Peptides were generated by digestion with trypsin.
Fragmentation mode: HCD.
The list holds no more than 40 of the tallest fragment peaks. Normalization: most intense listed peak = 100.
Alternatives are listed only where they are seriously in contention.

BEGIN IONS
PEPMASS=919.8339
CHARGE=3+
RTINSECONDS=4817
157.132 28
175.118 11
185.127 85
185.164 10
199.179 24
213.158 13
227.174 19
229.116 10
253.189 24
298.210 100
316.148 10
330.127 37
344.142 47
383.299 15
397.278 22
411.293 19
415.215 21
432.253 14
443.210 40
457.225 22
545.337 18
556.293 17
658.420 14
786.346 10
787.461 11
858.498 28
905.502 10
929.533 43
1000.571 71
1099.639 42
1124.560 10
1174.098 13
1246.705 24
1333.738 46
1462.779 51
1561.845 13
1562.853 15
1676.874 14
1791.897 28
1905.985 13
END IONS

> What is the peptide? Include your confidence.
IAIIVDDIIDDVESFVAAAEILKER (confident, 99%)

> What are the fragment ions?
157.13 is a2; 175.12 is y1; 185.13 is b2; 185.16 is int. IV-CO; 199.18 is int. II-CO; 213.16 is int. IV; 227.17 is int. II; 229.12 is int. DI; 298.21 is b3; 316.15 is int. VES; 330.13 is int. VDD; 344.14 is int. DDI; 383.30 is a4; 397.28 is int. AIIV; 411.29 is b4; 432.25 is y3; 443.21 is int. IVDD; 457.23 is int. DDII; 545.34 is y4; 658.42 is y5; 787.46 is y6; 858.50 is y7; 929.53 is y8; 1000.57 is y9; 1099.64 is y10; 1124.56 is y20 2+; 1174.10 is y21 2+; 1246.71 is y11; 1333.74 is y12; 1462.78 is y13; 1561.85 is y14; 1562.85 is y14 isotope; 1676.87 is y15; 1791.90 is y16

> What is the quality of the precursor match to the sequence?
Calc. m/z 919.8355, error -1.8 ppm.

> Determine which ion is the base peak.
Ion: b3. m/z: 298.210. Corresponds to the first 3 residues (IAI), charge 1+.

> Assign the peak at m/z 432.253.
Peak m/z 432.253 -> y3: the last 3 residues (KER), charge 1+.

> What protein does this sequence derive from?
Phosphoribosyl pyrophosphate synthase-associated protein 1 (PRPSAP1, Q14558), residues 251 to 275.